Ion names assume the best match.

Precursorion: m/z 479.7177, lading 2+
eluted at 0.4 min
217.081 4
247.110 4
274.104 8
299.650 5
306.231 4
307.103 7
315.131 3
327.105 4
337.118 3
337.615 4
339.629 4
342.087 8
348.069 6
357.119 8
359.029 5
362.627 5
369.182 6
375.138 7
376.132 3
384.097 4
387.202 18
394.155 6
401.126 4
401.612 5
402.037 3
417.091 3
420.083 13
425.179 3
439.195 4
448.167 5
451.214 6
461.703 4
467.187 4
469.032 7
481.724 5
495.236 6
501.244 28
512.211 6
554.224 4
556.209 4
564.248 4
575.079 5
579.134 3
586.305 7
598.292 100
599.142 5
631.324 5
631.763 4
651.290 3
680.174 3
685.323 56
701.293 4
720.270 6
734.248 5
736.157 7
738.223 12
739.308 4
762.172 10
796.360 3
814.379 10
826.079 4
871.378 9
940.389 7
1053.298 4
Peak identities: 387.20 (y3 +PDR), 501.24 (y4 +N), 598.29 (y5 +P), 299.65 (y5++), 685.32 (y6 +S), 814.38 (y7 +E), 871.38 (y8 +G), 274.10 (b3 +SGE), 369.18 (y3-H2O), 796.36 (y7-H2O), 554.22 (b6-H2O), 217.08 (internal-ES)
Candidate sequences: {"SGESPNPDR": "near certain"}
Molecular formula: C37H59N13O17
Theoretical neutral mass: 957.4152 Da
Precursor error: +5.9 ppm
Cleavages seen: 6 of 8
Protein: RNA polymerase primary sigma factor (rpoD, Q5ICN4)
Position in protein: 200-208
Order taken from the database: P7-R9

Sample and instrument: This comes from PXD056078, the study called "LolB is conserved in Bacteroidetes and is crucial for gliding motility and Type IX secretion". Sample source (organism): Flavobacterium johnsoniae. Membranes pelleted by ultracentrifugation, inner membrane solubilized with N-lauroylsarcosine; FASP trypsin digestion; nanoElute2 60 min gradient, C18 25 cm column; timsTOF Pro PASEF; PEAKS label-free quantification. The proteins had been digested by trypsin. Instrument for these spectra: timsTOF Pro.